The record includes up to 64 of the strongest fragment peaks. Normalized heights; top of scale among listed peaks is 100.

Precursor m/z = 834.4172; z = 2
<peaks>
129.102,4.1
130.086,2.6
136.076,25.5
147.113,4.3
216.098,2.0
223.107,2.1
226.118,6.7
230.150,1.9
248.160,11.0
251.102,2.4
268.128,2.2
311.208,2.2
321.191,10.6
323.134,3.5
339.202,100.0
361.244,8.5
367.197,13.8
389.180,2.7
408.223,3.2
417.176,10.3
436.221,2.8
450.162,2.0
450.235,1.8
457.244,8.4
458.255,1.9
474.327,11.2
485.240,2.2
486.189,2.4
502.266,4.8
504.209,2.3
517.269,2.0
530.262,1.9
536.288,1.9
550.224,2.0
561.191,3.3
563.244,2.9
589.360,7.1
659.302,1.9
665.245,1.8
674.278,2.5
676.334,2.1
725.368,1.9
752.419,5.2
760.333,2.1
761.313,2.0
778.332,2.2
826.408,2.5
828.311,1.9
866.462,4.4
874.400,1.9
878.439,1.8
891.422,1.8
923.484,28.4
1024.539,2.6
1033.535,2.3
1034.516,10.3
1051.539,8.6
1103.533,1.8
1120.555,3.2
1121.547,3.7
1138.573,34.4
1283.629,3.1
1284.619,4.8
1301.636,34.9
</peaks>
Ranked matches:
- IN[Ammonia-loss]GVYSQGNYDLLTK, 70%
Observed mass: 1666.820 Da
Fragment ions: 129.102 y1-H2O+; 130.086 y1-NH3+; 136.076 immonium Y; 147.113 y1+; 216.098 int. SQ; 230.150 y2-H2O+; 248.160 y2+; 251.102 b3-NH3+; 268.128 b3+; 339.202 a4+; 361.244 y3+; 367.197 b4+; 417.176 int. N[Ammonia-loss]GVY; 450.162 int. GNYD; 474.327 y4+; 502.266 a5+; 517.269 y9-H2O++; 530.262 b5+; 589.360 y5+; 752.419 y6+; 866.462 y7+; 923.484 y8+; 1033.535 y9-H2O+; 1034.516 y9-NH3+; 1051.539 y9+; 1120.555 y10-H2O+; 1121.547 y10-NH3+; 1138.573 y10+; 1283.629 y11-H2O+; 1284.619 y11-NH3+; 1301.636 y11+

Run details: The sample analysed here came from Segatella baroniae B14. The sample: strain: B14; material: cells; medium: M2-B. Enzyme: trypsin. Mass spectrometer Q Exactive HF, fragmentation HCD.